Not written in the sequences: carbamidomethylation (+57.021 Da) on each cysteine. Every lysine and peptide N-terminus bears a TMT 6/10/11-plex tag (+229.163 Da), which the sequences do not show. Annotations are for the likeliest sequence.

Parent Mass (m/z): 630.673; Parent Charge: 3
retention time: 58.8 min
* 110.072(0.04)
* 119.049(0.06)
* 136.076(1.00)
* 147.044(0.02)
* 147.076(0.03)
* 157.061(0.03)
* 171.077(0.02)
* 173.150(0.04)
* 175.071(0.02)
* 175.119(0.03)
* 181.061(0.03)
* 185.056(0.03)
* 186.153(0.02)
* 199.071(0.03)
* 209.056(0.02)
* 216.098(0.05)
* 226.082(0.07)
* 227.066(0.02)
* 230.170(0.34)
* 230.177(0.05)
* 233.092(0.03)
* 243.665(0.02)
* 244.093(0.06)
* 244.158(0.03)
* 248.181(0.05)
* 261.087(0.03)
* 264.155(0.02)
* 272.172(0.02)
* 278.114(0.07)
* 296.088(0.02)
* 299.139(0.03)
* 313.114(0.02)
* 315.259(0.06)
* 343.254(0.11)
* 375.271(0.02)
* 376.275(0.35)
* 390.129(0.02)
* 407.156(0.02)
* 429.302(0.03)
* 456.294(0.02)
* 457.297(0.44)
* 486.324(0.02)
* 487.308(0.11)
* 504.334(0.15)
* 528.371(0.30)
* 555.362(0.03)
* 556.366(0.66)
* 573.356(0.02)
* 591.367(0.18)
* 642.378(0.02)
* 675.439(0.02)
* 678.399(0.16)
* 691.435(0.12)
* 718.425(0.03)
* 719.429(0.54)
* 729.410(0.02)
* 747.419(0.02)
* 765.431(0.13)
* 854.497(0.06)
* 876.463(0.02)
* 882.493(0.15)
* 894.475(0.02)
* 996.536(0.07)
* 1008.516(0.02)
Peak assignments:
Imm-Y: 136.076
internal-SS-CO: 147.076
internal-SS-H2O: 157.061
internal-SS: 175.071
internal-SQ: 216.098
internal-NE-H2O: 226.082
tag ion: 230.170
internal-NE: 244.093
y2-NH3²⁺: 244.158
internal-YN: 278.114
a1: 315.259
b1: 343.254
y1: 376.275
internal-YNE: 407.156
a2: 429.302
b2: 457.297
y2-H2O: 486.324
y2-NH3: 487.308
y2: 504.334
a3: 528.371
b3: 556.366
y3-H2O: 573.356
y3: 591.367
y4: 678.399
a4: 691.435
b4: 719.429
y5-H2O: 747.419
y5: 765.431
a5: 854.497
y6-H2O: 876.463
b5: 882.493
y6: 894.475
b6: 996.536
y7: 1008.516
Rank 1: INVYYNESSSQK
Conf.: almost certain
PTMs: only the fixed ones
Share of listed intensity explained: 87%
Backbone bonds with an ion: 11 of 11
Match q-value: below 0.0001
Protein: Tubulin beta-6 chain (TUBB6, Q9BUF5)
Protein positions: 47-58
Observed mass: 1888.997 Da

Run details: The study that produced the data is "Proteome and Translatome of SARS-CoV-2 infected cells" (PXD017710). The analysed material came from Homo sapiens. The sample: run type: fraction series; material: cells; fraction: 4. Digestion was done with trypsin. Spectra were recorded on Q Exactive HF using HCD fragmentation.